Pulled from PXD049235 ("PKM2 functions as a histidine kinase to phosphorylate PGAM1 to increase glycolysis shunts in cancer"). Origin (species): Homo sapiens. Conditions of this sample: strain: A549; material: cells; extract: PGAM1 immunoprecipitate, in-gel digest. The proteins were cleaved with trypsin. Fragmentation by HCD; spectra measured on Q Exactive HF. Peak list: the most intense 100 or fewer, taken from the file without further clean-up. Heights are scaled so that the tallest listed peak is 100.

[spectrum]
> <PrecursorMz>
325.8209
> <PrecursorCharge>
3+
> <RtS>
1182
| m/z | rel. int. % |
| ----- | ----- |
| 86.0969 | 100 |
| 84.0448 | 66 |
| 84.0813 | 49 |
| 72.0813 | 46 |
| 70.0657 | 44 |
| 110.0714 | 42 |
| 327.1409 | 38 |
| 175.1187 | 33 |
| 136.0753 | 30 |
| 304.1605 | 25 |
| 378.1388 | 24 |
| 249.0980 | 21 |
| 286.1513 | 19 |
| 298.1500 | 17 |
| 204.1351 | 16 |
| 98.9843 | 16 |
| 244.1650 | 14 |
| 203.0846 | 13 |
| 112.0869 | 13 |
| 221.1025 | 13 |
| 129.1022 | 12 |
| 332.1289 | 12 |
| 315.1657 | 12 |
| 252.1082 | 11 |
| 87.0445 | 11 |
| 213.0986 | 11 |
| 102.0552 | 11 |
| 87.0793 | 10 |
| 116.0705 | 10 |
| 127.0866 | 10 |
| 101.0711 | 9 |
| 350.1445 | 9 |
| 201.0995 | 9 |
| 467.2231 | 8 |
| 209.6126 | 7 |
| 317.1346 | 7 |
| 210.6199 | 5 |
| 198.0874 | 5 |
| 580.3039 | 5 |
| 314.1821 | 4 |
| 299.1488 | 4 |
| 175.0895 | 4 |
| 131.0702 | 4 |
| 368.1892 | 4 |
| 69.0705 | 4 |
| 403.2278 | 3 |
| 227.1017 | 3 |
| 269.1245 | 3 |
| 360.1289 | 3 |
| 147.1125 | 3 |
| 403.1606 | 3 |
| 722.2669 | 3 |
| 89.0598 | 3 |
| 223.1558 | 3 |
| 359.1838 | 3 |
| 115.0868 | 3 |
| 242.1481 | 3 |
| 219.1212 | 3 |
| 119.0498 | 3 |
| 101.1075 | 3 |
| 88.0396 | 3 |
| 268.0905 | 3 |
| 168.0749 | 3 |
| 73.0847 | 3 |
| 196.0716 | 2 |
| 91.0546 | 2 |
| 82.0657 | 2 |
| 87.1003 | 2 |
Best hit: EEHLYER, probability 0.99
Elemental formula: C42H62N12O15
Theoretical neutral mass: 974.4458 Da
Mass error: -5.0 ppm
Matched intensity: 42%
Backbone bonds with an ion: 5 of 6
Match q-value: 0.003
From protein: Glutathione S-transferase class-mu 26 kDa isozyme (P08515)
Taxon: Schistosoma japonicum
Explained peaks:
* 84.04 = E-H2O immonium
* 86.10 = L/I immonium
* 87.10 = L/I immonium isotope
* 102.06 = a1
* 110.07 = H immonium
* 112.09 = R-NH3 immonium
* 136.08 = Y immonium
* 175.12 = y1
* 286.15 = y2-H2O
* 304.16 = y2
* 359.18 = y5^2+
* 378.14 = b3-H2O
* 467.22 = y3
* 580.30 = y4